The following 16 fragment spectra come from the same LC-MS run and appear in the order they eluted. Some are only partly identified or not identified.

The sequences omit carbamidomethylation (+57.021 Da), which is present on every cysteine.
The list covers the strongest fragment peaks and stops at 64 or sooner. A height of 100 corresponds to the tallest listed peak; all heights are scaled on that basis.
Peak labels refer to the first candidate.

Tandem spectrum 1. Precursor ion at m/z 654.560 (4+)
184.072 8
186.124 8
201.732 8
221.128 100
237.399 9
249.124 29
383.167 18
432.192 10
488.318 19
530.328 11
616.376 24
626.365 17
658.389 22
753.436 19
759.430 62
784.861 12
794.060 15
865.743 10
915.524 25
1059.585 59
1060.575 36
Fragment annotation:
m/z 488.318: y4
m/z 616.376: y5
m/z 753.436: y6
m/z 784.861: y13++
Suggested sequence: ADK(ac)DYHFKVDNDENEHQLSLR (prob. 35%); ADKDYHFK(ac)VDNDENEHQLSLR (prob. 25%); something else (prob. 40%)

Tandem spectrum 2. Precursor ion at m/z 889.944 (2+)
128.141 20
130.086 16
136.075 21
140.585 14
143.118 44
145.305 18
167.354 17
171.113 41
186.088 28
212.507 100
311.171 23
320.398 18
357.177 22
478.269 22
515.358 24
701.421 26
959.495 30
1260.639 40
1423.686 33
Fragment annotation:
m/z 515.358: y4
m/z 701.421: y6
m/z 959.495: y8
m/z 1260.639: y11
m/z 1423.686: y12
m/z 171.113: b2
m/z 130.086: y1-NH3
m/z 143.118: a2
m/z 186.088: int AN
m/z 357.177: int GEK(ac)
m/z 136.075: imm Y
Suggested sequence: AVANYDSVEEGEK(ac)VVK (prob. 85%); AVANYDSVEEGEKVVK(ac) (prob. 5%)
PTMs: acetylation on K13
Source protein: Peroxisomal multifunctional enzyme type 2 (HSD17B4, P51659)
Organism: Homo sapiens

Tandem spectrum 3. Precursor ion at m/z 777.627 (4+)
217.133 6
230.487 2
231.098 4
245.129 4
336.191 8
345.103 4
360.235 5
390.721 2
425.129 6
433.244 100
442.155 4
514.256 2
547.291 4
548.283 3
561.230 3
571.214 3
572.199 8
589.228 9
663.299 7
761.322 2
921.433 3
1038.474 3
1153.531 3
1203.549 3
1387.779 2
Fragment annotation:
m/z 360.235: y3
m/z 1153.531: y10
m/z 921.433: y16++
m/z 1038.474: y18++
m/z 1203.549: y21++
m/z 231.098: b2
m/z 514.256: b5-H2O
Suggested sequence: TESTLK(ac)TTQFSCTLGEKFEETTADGRK (prob. 60%); something else (prob. 40%)

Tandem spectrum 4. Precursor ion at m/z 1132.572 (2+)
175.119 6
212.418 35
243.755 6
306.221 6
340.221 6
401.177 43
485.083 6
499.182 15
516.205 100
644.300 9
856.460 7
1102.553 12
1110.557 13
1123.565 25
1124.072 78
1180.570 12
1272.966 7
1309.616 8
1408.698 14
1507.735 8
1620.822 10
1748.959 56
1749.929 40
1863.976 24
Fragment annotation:
m/z 175.119: y1
m/z 1180.570: y10
m/z 1309.616: y11
m/z 1408.698: y12
m/z 1507.735: y13
m/z 1620.822: y14
m/z 1748.959: y15
m/z 1863.976: y16
m/z 401.177: b3
m/z 516.205: b4
m/z 644.300: b5
m/z 856.460: b7
m/z 499.182: b4-NH3
m/z 1123.565: precursor-H2O++
m/z 1124.072: precursor-NH3++
Suggested sequence: REDDKLVVECVMK(ac)GVTSTR (prob. 90%)
PTMs: acetylation on K13
Source protein: Fatty acid-binding protein, adipocyte (FABP4, P15090)
Organism: Homo sapiens

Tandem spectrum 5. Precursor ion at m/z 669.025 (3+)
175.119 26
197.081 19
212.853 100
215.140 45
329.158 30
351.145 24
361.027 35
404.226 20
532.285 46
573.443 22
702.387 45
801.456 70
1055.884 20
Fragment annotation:
m/z 175.119: y1
m/z 404.226: y3
m/z 532.285: y4
m/z 702.387: y5
m/z 801.456: y6
m/z 215.140: a2
Suggested sequence: EILDKFTEEVVK(ac)QTQR (prob. 90%)
PTMs: acetylation on K12
Source protein: 4-trimethylaminobutyraldehyde dehydrogenase (ALDH9A1, P49189)
Organism: Homo sapiens

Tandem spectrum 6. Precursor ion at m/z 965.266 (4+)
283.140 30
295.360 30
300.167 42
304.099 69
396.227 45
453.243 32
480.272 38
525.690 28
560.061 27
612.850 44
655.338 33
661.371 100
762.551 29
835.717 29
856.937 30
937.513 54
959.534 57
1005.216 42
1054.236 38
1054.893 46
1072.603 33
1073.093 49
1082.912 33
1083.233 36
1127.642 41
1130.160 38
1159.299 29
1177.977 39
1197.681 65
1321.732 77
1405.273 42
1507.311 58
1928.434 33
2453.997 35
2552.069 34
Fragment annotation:
m/z 396.227: y7++
m/z 959.534: y9
m/z 480.272: y9++
m/z 1127.642: y11
m/z 612.850: y12++
m/z 1321.732: y13
m/z 661.371: y13++
m/z 1072.603: y20++
m/z 1197.681: y22++
m/z 1082.912: y31+++
Suggested sequence: GGNVGINSFGFGGSNVHIILRPNTQPPPAPAPHATLPR (prob. 60%); something else (prob. 40%)

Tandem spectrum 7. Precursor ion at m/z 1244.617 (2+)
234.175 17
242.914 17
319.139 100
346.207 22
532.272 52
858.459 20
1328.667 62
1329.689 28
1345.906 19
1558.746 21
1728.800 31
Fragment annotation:
m/z 346.207: y3
m/z 532.272: y5
m/z 858.459: y8
m/z 1328.667: y13
m/z 1558.746: y15
m/z 319.139: b3
Suggested sequence: NGFIQSLK(ac)DDPSQSANVLGEAQK (prob. 90%)
PTMs: acetylation on K8
Source protein: Immunoglobulin G-binding protein A (spa, P38507)
Organism: Staphylococcus aureus

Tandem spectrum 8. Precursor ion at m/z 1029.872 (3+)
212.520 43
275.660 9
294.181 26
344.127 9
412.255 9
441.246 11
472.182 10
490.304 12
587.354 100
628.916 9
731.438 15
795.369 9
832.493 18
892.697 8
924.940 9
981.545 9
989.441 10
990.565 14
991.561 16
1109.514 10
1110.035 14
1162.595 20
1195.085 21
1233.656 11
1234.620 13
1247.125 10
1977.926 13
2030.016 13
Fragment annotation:
m/z 294.181: y2
m/z 490.304: y4
m/z 587.354: y5
m/z 344.127: b3
m/z 472.182: b4
m/z 924.940: b16++
m/z 1109.514: b19++
m/z 795.369: b14-NH3++
m/z 412.255: int LQK(ac)
m/z 441.246: int PPVF
Suggested sequence: (pyro)-QTMQVDEHARPQTTLEQLQK(ac)LPPVFK (prob. 90%)
PTMs: cyclisation to pyroglutamate on the N-terminus and acetylation on K20
Source protein: 3-ketoacyl-CoA thiolase, mitochondrial (ACAA2, P42765)
Organism: Homo sapiens

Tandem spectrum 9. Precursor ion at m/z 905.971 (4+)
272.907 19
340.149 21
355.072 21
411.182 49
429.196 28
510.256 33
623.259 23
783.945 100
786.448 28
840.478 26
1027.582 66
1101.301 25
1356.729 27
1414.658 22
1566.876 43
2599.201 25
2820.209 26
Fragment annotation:
m/z 786.448: y6
m/z 1027.582: y9
m/z 1356.729: y12
m/z 1566.876: y14
m/z 783.945: y14++
m/z 840.478: y15++
m/z 429.196: b4
m/z 340.149: b3-H2O
m/z 411.182: b4-H2O
m/z 510.256: b5-H2O
m/z 623.259: int PDHCI
Suggested sequence: EVEAVIPDHCIFASNTSALPISEIAAVSK(ac)RPEK (prob. 60%); something else (prob. 40%)

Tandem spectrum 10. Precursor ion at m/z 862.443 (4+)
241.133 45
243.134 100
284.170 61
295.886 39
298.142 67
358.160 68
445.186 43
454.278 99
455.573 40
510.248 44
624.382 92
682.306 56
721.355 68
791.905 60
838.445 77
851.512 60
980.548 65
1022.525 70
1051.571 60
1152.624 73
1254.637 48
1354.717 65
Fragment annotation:
m/z 284.170: y2
m/z 454.278: y3
m/z 624.382: y5
m/z 851.512: y7
m/z 980.548: y8
m/z 1051.571: y9
m/z 1152.624: y10
m/z 1354.717: y12
m/z 791.905: y14++
m/z 243.134: b2
m/z 358.160: b3
m/z 445.186: b4
Suggested sequence: LEDSLWVSLTDQHVQLPMAMTAENLAVK(ac)HK (prob. 90%)
PTMs: acetylation on K28
Source protein: 3-ketoacyl-CoA thiolase, mitochondrial (ACAA2, P42765)
Organism: Homo sapiens

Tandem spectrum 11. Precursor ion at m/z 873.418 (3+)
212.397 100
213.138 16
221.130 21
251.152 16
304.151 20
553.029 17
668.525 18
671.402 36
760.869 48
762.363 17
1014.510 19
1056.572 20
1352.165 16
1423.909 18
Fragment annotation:
m/z 251.152: b2
m/z 671.402: b6
m/z 1014.510: b9
m/z 760.869: b14++
Suggested sequence: HIGHLLPMDYSANAIAFYSYTFS (prob. 60%); something else (prob. 40%)

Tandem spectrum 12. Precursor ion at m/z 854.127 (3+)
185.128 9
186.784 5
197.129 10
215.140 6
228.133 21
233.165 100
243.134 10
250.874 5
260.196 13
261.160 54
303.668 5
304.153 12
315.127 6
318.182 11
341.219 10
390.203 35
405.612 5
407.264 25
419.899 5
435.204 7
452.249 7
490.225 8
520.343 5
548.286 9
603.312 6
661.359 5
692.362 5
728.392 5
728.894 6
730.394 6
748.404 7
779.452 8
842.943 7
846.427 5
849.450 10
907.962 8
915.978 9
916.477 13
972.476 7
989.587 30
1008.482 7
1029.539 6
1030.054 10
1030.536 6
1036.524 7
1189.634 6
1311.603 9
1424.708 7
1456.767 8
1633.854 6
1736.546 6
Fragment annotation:
m/z 260.196: y2
m/z 407.264: y3
m/z 520.343: y4
m/z 779.452: y7
m/z 989.587: y9
m/z 728.392: y13++
m/z 915.978: y16++
m/z 1029.539: y18++
m/z 261.160: b2
m/z 390.203: b3
m/z 233.165: a2
m/z 185.128: int AI
m/z 215.140: int LE-CO
m/z 228.133: int GK(ac)
m/z 243.134: int LE
m/z 318.182: int K(ac)F
m/z 341.219: int IGK(ac)
m/z 490.225: int GK(ac)FD
m/z 728.894: y13++ 13C
m/z 916.477: y16++ 13C
Suggested sequence: FLEIGK(ac)FDLSQNHPLGMAIFLK (prob. 90%)
PTMs: acetylation on K6
Source protein: Fatty acid synthase (FASN, P49327)
Organism: Homo sapiens

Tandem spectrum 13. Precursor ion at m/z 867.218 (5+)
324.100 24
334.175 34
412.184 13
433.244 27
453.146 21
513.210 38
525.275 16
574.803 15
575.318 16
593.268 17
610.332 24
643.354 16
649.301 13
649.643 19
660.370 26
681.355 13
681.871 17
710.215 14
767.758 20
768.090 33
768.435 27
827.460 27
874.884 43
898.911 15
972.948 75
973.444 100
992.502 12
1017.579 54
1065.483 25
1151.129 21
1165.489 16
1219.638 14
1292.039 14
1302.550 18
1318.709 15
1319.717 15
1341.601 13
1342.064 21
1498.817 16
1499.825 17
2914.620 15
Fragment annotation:
m/z 513.210: y4
m/z 1165.489: y9
m/z 1302.550: y10
m/z 874.884: y14++
m/z 972.948: y16++
m/z 1065.483: y18++
m/z 660.370: b6
m/z 1017.579: b9
m/z 574.803: b10++
m/z 1219.638: b11
m/z 610.332: b11++
m/z 1318.709: b12
m/z 643.354: b6-NH3
m/z 334.175: int AVY
m/z 412.184: int EGQP
m/z 433.244: int VYK(ac)
m/z 453.146: int CYE
m/z 973.444: y16++ 13C
m/z 1319.717: b12 13C
Suggested sequence: GLVDKFPLFMAVYK(ac)VCYEGQPVGEFIHCLQNHPEHM (prob. 90%)
PTMs: acetylation on K14
Source protein: Glycerol-3-phosphate dehydrogenase [NAD(+)], cytoplasmic (GPD1, P21695)
Organism: Homo sapiens

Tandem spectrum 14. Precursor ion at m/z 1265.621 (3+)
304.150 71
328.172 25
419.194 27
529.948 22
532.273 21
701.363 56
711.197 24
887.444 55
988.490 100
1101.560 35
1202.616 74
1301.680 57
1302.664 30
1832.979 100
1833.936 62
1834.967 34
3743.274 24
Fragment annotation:
m/z 701.363: y7
m/z 887.444: y8
m/z 988.490: y9
m/z 1101.560: y10
m/z 1202.616: y11
m/z 1301.680: y12
m/z 1832.979: y17
m/z 532.273: int PGTYI
Suggested sequence: QKDLGDGVYGFEYYPMVPGTYIVTITWGGQNIGR (prob. 60%); something else (prob. 40%)

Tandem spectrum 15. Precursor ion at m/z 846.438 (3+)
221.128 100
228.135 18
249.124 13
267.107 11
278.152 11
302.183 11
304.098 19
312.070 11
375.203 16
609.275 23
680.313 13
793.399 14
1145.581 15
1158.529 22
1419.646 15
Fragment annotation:
m/z 278.152: y2
m/z 609.275: y5
m/z 680.313: y6
m/z 793.399: y7
m/z 1158.529: y10
m/z 249.124: b2
m/z 221.128: a2
m/z 228.135: int GK(ac)
m/z 267.107: int EH
m/z 375.203: int FGK(ac)
Suggested sequence: TFGK(ac)LLVEHQAISFMLAEMAMK (prob. 90%)
PTMs: acetylation on K4
Source protein: Medium-chain specific acyl-CoA dehydrogenase, mitochondrial (ACADM, P11310)
Organism: Homo sapiens

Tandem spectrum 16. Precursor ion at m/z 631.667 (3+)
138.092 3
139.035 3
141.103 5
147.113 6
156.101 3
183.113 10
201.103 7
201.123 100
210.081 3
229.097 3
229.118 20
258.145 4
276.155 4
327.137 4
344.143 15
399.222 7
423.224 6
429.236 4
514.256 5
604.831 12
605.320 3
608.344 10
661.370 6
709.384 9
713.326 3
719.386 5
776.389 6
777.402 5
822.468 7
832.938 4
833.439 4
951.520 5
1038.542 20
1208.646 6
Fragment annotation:
m/z 147.113: y1
m/z 276.155: y2
m/z 423.224: y3
m/z 608.344: y5
m/z 709.384: y6
m/z 822.468: y7
m/z 951.520: y8
m/z 1038.542: y9
m/z 1208.646: y10
m/z 604.831: y10++
m/z 661.370: y11++
m/z 776.389: y13++
m/z 832.938: y14++
m/z 229.118: b2
m/z 258.145: y2-H2O
m/z 201.123: a2
m/z 344.143: int LDD
m/z 399.222: int DLK(ac)
m/z 833.439: y14++ 13C
Suggested sequence: DLLDDLK(ac)SELTGKFEK (prob. 99%)
PTMs: acetylation on K7
Source protein: Annexin A5 (ANXA5, P08758)
Organism: Homo sapiens

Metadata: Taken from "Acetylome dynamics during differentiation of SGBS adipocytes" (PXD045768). Derived from Homo sapiens. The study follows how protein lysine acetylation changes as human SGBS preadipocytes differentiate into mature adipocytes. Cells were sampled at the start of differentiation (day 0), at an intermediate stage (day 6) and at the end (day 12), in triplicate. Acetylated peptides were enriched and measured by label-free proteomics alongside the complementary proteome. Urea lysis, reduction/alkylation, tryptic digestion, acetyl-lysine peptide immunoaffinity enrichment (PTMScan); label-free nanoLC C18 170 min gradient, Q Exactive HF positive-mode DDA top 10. The sample: strain: SGBS; material: differentiating adipocytes (cells); treatment: adipogenic differentiation; extract: acetyl-lysine immunoaffinity enriched peptides. The proteins were cleaved with trypsin. What were the spectra measured on? Q Exactive HF.